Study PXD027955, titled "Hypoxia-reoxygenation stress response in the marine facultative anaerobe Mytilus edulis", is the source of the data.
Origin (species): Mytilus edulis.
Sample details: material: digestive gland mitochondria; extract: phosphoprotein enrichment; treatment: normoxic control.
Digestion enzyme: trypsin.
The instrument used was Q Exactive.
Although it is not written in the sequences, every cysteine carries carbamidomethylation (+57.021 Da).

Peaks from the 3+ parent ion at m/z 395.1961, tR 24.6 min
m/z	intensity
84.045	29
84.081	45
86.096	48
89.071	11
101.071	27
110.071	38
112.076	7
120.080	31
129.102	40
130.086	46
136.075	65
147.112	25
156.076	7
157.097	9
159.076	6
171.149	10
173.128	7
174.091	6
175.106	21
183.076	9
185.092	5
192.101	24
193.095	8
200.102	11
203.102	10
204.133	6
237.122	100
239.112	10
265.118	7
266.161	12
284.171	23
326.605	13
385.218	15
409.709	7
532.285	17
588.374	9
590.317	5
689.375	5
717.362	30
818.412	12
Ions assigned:
147.11 y1 +K
284.17 y2 +H
385.22 y3 +T
532.29 y4 +F
717.36 y6 +GQ
818.41 y7 +T
409.71 y7²⁺
265.12 b2 +TY
129.10 y1-H2O
130.09 y1-NH3
266.16 y2-H2O
237.12 a2
159.08 int. TG
175.11 int. TT-CO
185.09 int. TT-H2O
203.10 int. TT
239.11 int. TH
84.05 Imm-Q-NH3
84.08 Imm-K-NH3
101.07 Imm-Q
110.07 Imm-H
120.08 Imm-F
136.08 Imm-Y
Leading candidate: TYTTGQFTHK
Match confidence: very strong
Modifications: none
Chemical formula: C53H78N14O17
Theoretical neutral mass: 1182.5669 Da
Intensity explained: 76%
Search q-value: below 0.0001
Protein: Phosphatidylinositol transfer protein N-terminal domain-containing protein (MEDL_17288, A0A8S3R4W8)
Organism: Mytilus edulis
Residues the ladder does not order: T1-Y2, G5-Q6